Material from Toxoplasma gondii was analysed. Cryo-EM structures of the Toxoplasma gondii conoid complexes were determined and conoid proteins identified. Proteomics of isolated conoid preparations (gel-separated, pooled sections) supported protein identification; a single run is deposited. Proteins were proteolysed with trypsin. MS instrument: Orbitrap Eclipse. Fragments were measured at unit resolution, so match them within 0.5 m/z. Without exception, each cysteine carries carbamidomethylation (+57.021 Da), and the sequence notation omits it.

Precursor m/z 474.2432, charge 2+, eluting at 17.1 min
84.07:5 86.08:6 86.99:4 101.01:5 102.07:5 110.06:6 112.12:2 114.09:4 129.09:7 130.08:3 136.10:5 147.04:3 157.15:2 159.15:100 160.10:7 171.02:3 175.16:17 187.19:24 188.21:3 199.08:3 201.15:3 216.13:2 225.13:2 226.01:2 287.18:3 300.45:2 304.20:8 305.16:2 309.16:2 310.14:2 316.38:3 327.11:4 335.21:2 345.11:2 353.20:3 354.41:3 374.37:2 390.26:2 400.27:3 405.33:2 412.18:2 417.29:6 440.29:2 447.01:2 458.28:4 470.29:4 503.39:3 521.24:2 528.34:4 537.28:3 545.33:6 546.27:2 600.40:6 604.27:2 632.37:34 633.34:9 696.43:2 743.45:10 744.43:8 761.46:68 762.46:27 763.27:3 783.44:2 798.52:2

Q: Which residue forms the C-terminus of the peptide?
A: Arginine, written R.

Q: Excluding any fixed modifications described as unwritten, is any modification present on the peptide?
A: No reportable modification.

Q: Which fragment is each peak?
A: {"immonium L/I": 86.08, "y1-H2O+": 157.15, "a2+": 159.15, "y1+": 175.16, "b2+": 187.19, "y2-NH3+": 287.18, "y2+": 304.20, "y3-NH3+": 400.27, "y3+": 417.29, "y4-NH3+": 528.34, "y4+": 545.33, "y4+ iso1": 546.27, "y5+": 632.37, "y5+ iso1": 633.34, "y6-H2O+": 743.45, "y6+": 761.46, "y6+ iso1": 762.46}

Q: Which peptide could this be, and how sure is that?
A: SVESQIER
How sure: 0.99

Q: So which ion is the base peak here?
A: m/z 159.15, ion a2+, the first 2 residues (SV), charge 1+, minus CO.